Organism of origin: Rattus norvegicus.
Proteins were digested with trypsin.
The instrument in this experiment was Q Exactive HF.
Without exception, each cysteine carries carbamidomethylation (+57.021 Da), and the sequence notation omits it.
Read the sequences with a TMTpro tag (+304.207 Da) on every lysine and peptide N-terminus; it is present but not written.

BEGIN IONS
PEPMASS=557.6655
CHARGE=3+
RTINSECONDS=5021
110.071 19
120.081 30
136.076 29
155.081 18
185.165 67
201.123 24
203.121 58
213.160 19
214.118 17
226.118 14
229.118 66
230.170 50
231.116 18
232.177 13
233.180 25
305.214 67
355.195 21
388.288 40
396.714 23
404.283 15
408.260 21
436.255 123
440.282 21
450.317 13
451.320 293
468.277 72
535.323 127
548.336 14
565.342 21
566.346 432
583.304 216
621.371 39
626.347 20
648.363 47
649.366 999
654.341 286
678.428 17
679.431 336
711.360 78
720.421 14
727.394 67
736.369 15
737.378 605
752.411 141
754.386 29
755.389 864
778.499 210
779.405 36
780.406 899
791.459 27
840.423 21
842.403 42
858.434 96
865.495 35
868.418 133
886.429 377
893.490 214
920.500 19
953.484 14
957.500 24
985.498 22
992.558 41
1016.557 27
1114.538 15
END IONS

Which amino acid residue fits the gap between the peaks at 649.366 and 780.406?
The gap amounts to 131.040; the matching residue is methionine (M) at residue mass 131.040.

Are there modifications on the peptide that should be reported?
None to report.

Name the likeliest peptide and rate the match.
MVNMIVLDK 0.99

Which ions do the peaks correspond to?
- internal-IV-28, 185.165
- internal-LD-28, 201.123
- internal-IV, 213.160
- internal-VN, 214.118
- internal-LD, 229.118
- tag ion, 305.214
- a1, 408.260
- b1, 436.255
- y1, 451.320
- b2, 535.323
- y2-18, 548.336
- y2, 566.346
- a3, 621.371
- b3, 649.366
- y3, 679.431
- a4, 752.411
- y4, 778.499
- b4, 780.406
- a5, 865.495
- b5, 893.490
- b6, 992.558

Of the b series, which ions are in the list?
b1, b2, b3, b4, b5 and b6.